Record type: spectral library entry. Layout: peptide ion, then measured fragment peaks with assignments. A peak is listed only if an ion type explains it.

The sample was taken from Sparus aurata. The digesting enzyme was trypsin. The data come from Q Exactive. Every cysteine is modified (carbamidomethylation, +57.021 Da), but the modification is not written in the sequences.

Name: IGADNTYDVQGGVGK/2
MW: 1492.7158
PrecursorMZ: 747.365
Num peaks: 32
129.065 18 internal GA
129.102 18 y1-H2O
130.086 17 y1-NH3
143.117 13 a2
147.112 18 y1
171.112 83 b2
186.123 14 y2-H2O
204.134 68 y2
216.097 12 internal NT
230.077 16 internal DN
242.149 18 b3
244.092 13 internal GAD
301.113 10 internal ADN
303.202 16 y3
313.113 9 internal DNT-H2O
331.124 9 internal DNT
357.175 28 b4
358.134 16 internal GADN
360.223 23 y4
417.244 95 y5
454.192 21 b5-NH3
528.276 42 y6-NH3
545.301 43 y6
555.238 21 b6-NH3
644.370 42 y7
759.396 99 y8
922.460 100 y9
1023.509 59 y10
1120.527 16 y11-NH3
1137.546 31 y11
1252.566 11 y12
1380.631 28 y14
Confidence: 99%

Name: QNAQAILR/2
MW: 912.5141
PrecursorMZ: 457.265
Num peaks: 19
84.045 20 immonium Q-NH3
86.097 100 immonium L/I
87.055 4 immonium N
101.071 19 a1
158.092 4 y1-NH3
175.118 33 y1
225.097 10 b2-H2O
226.081 12 b2-NH3
243.108 4 b2
271.175 5 y2-NH3
288.202 38 y2
297.118 14 b3-NH3
314.145 5 b3
401.285 9 y3
448.257 31 precursor-H2O++
472.322 26 y4
583.353 6 y5-NH3
600.380 11 y5
671.416 12 y6
Confidence: 99%